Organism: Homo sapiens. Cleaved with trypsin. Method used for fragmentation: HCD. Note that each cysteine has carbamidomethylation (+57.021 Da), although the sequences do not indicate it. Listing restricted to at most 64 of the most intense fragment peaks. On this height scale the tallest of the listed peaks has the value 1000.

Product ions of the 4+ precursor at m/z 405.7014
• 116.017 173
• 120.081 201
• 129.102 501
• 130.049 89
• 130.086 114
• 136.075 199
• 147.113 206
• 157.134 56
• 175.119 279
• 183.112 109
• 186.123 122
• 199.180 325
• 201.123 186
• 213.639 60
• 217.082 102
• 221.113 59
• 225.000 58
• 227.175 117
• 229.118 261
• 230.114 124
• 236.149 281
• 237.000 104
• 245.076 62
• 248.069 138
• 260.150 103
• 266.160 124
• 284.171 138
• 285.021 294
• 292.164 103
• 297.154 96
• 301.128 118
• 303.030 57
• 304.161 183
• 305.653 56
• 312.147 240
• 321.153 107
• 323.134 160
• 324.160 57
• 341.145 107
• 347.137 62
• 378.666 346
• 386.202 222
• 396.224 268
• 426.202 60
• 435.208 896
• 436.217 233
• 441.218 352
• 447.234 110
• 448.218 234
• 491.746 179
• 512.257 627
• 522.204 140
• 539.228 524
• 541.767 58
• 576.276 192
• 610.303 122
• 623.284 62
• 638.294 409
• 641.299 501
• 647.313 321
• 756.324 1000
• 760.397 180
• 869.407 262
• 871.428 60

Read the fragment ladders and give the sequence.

The uncharged mass of the precursor at m/z 405.7014 (4+) is 1618.776 Da.

y series, read from the C-terminus, beginning at water plus a proton (19.018):
y1 175.119: +156.101 = R
y2 304.161: +129.042 = E
y3 441.218: +137.057 = H
y4 512.257: +71.039 = A
y5 641.299: +129.042 = E
y6 756.324: +115.025 = D
y7 869.407: +113.083 = L/I
Last y ion to MH+: 750.38 = a gap, not read here

From a start of one proton (1.007), the b ions read from the N-terminal end:
b2 292.164: +291.157 = possibly K + Y (order not shown)
b4 539.228: +247.064 = possibly C(+57.02) + S (order not shown)
b5 638.294: +99.066 = V

Across the two ladders, b 638.294 to the complement of y 869.407: 113.09 = L/I

Together the steps give (291.157 Da)(247.064 Da)VLLDEAHER, with each open stretch written as its mass. Any L could be I.

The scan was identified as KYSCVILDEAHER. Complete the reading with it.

The gap of 291.157 is KY, calculated 291.158.
The gap of 247.064 is SC[Carbamidomethyl], calculated 247.063.
Total: 1618.777 Da calculated, 1618.776 Da from the precursor.

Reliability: 99%
Ions assigned: 136.075 [Imm-Y]; 175.119 [y1]; 199.180 [internal IL-CO]; 201.123 [internal LD-CO]; 217.082 [internal DE-CO]; 221.113 [y3++]; 227.175 [internal IL]; 229.118 [internal LD]; 245.076 [internal DE]; 248.069 [internal SC]; 292.164 [b2]; 304.161 [y2]; 312.147 [y5-H2O++]; 321.153 [y5++]; 347.137 [internal SCV]; 378.666 [y6++]; 426.202 [y7-H2O++]; 435.208 [y7++]; 441.218 [y3]; 491.746 [y8++]; 512.257 [y4]; 522.204 [b4-NH3]; 539.228 [b4]; 610.303 [a5]; 623.284 [y5-H2O]; 638.294 [b5]; 641.299 [y5]; 756.324 [y6]; 869.407 [y7]